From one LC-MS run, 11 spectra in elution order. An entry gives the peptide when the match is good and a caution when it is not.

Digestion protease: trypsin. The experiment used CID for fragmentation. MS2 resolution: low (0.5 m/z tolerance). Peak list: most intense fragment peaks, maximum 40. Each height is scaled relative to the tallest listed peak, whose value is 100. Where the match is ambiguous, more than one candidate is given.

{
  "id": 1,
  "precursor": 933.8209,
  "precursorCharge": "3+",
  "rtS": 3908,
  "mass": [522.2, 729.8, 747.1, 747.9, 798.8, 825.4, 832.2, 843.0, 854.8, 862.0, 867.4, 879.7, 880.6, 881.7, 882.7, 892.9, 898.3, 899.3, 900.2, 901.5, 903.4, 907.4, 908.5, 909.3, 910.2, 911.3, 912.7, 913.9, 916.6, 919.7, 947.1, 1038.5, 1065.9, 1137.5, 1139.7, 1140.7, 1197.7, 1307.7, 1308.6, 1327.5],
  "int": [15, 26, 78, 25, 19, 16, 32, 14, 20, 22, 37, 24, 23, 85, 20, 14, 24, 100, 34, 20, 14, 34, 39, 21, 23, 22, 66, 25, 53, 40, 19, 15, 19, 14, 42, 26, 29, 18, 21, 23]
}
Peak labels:
522.2 y4
1038.5 y8
729.8 y12(2+)
899.3 y15(2+)
825.4 b14(2+)
881.7 b15(2+)
1139.7 b19(2+)
798.8 b20(3+)
1327.5 b22(2+)
Candidate peptides: {"(+57.02)-RGILTLKYPIEHGIITNWDDMEK": "30%"}

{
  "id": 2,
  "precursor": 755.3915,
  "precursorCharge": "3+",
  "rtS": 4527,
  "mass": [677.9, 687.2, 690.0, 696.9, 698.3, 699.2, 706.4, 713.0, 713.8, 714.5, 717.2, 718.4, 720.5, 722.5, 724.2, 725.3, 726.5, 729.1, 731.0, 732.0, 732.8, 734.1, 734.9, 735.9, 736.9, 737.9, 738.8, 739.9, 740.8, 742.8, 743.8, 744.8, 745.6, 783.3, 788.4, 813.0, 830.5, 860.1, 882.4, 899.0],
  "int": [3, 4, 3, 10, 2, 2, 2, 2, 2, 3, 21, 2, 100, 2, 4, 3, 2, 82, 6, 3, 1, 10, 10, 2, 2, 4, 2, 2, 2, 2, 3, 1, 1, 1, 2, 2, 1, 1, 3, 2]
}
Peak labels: no ion series assigned
Candidate peptides: unassigned

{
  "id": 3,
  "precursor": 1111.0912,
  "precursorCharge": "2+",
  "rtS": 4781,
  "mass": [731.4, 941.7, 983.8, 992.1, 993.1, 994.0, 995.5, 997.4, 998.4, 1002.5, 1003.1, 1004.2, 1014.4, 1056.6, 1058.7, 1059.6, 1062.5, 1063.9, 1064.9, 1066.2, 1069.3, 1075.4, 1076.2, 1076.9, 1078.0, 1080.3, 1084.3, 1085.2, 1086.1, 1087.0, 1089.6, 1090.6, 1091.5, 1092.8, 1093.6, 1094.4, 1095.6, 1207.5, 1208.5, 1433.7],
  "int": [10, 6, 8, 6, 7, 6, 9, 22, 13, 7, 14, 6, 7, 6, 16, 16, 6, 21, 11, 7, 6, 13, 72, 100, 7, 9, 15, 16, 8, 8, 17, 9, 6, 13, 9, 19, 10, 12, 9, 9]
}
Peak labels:
731.4 y6
1094.4 y9
1207.5 y10
1433.7 y12
1014.4 b10
1095.6 y9 iso1
1208.5 y10 iso1
Candidate peptides: {"(+57.02)-GILSGTSDLLLTFDEAEVRK": "40%"}

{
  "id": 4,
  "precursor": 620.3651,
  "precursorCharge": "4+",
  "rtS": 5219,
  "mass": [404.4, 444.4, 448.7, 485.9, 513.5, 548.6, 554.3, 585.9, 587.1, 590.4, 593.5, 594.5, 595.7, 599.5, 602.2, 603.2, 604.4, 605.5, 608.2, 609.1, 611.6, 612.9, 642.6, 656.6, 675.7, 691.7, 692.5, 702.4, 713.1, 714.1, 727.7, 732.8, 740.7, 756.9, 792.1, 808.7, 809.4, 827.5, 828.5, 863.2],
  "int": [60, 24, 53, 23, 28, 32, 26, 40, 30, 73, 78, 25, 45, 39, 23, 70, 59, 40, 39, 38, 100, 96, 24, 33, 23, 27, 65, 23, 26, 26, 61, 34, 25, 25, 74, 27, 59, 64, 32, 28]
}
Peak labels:
602.2 y5
656.6 y11(2+)
727.7 y13(2+)
792.1 y14(2+)
827.5 y15(2+)
863.2 y16(2+)
642.6 y18(3+)
554.3 b4
513.5 b9(2+)
740.7 b20(3+)
Candidate peptides: {"(+57.02)-RQVLLSAAEAAEVILRVDNIIK": "65%"}

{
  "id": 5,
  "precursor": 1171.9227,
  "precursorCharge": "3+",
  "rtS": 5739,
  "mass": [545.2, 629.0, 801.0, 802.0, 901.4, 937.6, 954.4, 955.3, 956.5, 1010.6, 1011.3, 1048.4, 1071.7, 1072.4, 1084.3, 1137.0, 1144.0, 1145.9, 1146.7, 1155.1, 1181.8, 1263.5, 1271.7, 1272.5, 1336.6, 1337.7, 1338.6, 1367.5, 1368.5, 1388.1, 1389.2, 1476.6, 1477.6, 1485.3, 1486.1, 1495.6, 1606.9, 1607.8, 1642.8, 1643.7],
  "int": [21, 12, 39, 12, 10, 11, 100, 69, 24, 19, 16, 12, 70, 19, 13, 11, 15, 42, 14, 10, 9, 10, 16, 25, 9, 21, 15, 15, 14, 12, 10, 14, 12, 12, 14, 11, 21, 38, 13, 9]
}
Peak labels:
545.2 y5
954.4 y9
801.0 y15(2+)
901.4 y17(2+)
1010.6 y19(2+)
1145.9 y22(2+)
1495.6 y28(2+)
937.6 b10
1336.6 b13
1144.0 b22(2+)
1485.3 b29(2+)
1137.0 y22-18(2+)
1271.7 b25-18(2+)
955.3 y9 iso1
Candidate peptides: {"AATAPLLEAVD(+57.02)NLSAFASNPEFSSVPAQISPEGR": "15%", "(+57.02)-AATAPLLEAVDNLSAFASNPEFSSVPAQISPEGR": "10%"}
The site of the modification is ambiguous.

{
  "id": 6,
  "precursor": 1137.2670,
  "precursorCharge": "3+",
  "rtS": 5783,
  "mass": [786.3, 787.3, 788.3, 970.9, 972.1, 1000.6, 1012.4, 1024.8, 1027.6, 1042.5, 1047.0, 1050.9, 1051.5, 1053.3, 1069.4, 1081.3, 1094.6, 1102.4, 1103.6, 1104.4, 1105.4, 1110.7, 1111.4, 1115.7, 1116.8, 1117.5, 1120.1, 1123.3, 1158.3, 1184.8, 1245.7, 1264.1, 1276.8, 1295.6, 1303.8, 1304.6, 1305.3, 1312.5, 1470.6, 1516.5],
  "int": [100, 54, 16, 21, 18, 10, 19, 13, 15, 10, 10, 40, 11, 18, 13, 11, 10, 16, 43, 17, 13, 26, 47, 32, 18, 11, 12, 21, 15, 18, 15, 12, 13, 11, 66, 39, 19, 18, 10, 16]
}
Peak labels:
786.3 y7
1158.3 y11
1245.7 y12
970.9 y19(2+)
1027.6 y20(2+)
1184.8 y23(2+)
1276.8 y25(2+)
1042.5 b11
1312.5 b27(2+)
1111.4 b12-18
1117.5 b23-18(2+)
1303.8 b27-18(2+)
787.3 y7 iso1
Candidate peptides: {"EATTLAN(+0.98)GVLASLNLPAAIEDVSGDTVPQSILTK": "55%"}

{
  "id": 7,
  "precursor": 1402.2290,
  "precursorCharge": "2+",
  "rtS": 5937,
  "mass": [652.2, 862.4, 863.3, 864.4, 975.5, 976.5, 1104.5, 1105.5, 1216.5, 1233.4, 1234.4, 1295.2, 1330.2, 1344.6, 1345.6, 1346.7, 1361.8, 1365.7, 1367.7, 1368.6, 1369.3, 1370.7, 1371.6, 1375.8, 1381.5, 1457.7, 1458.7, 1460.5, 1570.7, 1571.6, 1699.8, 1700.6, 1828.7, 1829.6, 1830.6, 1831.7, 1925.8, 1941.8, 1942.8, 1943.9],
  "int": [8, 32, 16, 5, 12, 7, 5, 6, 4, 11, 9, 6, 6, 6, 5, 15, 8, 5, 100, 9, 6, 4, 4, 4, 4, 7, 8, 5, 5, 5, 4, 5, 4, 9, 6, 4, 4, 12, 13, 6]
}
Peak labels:
652.2 y5
862.4 y7
975.5 y8
1104.5 y9
1233.4 y10
1346.7 y11
1344.6 b11
1457.7 b12
1828.7 b15
1941.8 b16
1216.5 y10-17
1925.8 y16-18
863.3 y7 iso1
976.5 y8 iso1
1234.4 y10 iso1
1345.6 b11 iso1
1942.8 b16 iso1
Candidate peptides: {"(+57.02)-AQIVFEDLNQELLEELPILYNSR": "35%"}

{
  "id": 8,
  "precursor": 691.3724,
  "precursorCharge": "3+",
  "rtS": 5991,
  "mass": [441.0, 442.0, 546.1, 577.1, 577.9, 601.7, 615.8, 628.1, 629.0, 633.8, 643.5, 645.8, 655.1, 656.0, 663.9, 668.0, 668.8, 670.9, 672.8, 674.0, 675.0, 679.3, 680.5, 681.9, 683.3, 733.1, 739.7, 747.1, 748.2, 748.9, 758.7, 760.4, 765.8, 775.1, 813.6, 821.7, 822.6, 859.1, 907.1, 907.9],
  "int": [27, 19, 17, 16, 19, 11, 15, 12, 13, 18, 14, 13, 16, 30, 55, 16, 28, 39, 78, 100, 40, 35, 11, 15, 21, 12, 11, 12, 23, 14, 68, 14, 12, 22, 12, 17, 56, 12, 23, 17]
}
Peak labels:
546.1 y4
748.2 y13(2+)
907.1 y16(2+)
577.1 b5
747.1 b7
Candidate peptides: {"(+57.02)-DSGLFGIPLTILLEQDQR": "35%"}

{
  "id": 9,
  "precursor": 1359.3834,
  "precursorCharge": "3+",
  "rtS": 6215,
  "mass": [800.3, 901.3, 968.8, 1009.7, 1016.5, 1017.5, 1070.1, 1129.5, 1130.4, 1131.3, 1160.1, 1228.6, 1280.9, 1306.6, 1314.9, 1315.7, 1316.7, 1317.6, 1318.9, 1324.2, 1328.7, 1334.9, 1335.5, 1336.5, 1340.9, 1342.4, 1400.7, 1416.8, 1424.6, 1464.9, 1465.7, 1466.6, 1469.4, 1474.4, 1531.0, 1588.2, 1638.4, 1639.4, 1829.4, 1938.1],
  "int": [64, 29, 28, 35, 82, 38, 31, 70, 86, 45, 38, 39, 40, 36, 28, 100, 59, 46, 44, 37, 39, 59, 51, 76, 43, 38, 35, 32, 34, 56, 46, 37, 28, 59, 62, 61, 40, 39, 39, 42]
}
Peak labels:
800.3 y8
901.3 y9
1016.5 y10
1129.5 y11
1228.6 y12
1315.7 y13
1070.1 y21(2+)
1306.6 y25(2+)
968.8 b17(2+)
1160.1 b21(2+)
1280.9 b23(2+)
1324.2 b24(2+)
1424.6 b26(2+)
1588.2 b29(2+)
1638.4 b30(2+)
1314.9 b24-18(2+)
1464.9 b13 or b27-18(2+)
1017.5 y10 iso1
1316.7 y13 iso1
Candidate peptides: {"LNAFGNAFLNRFVC(+57.02)AQLPNAVLESISVIDTPGILSGEK picked at isotope +1": "50%", "LN(+0.98)AFGNAFLNRFVC(+57.02)AQLPNAVLESISVIDTPGILSGEK": "5%", "LNAFGN(+0.98)AFLNRFVC(+57.02)AQLPNAVLESISVIDTPGILSGEK": "5%", "LNAFGNAFLNR(+0.98)FVC(+57.02)AQLPNAVLESISVIDTPGILSGEK": "5%"}

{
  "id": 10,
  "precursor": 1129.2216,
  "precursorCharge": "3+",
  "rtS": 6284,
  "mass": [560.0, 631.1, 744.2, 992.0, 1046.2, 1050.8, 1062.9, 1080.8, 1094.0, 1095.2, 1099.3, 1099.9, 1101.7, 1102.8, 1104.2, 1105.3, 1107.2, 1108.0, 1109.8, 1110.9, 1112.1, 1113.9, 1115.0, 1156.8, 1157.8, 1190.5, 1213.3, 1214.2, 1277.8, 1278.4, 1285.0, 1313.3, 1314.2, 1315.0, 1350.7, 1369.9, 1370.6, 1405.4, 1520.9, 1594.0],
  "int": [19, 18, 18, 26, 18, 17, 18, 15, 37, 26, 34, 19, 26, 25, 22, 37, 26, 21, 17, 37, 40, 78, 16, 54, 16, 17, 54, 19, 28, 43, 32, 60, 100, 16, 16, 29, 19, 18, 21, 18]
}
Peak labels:
992.0 y16(2+)
1099.3 y18(2+)
1156.8 y19(2+)
1213.3 y20(2+)
1277.8 y21(2+)
1313.3 y22(2+)
1369.9 y23(2+)
1405.4 y24(2+)
1594.0 y27(2+)
1062.9 y27(3+)
631.1 b6-17
744.2 b7-17
Candidate peptides: {"QAFDDAIAELDTLNEDSYKDSTLIM(+57.02)QLLR": "35%"}

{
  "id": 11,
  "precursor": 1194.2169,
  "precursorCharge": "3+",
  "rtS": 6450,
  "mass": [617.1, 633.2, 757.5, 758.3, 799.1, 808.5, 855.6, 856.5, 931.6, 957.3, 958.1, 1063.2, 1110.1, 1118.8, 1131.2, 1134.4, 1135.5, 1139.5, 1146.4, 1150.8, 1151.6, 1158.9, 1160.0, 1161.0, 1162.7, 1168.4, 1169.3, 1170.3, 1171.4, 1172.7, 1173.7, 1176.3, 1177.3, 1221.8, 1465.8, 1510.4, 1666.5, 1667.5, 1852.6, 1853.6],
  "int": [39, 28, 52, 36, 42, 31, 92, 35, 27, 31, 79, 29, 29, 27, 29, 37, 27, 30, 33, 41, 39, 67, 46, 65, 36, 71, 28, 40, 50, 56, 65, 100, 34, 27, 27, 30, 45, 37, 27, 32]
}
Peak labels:
633.2 y7
1134.4 y12
1666.5 y17
1852.6 y18
1171.4 b10
757.5 b13(2+)
957.3 b16(2+)
1135.5 y12 iso1
1667.5 y17 iso1
1853.6 y18 iso1
Candidate peptides: {"DSTLIMQLLRDNLTLWTSDTQGDEAEAGEGGEN picked at isotope +1": "25%", "DSTLIMQLLRDN(+0.98)LTLWTSDTQGDEAEAGEGGEN": "15%", "DSTLIMQ(+0.98)LLRDNLTLWTSDTQGDEAEAGEGGEN": "10%"}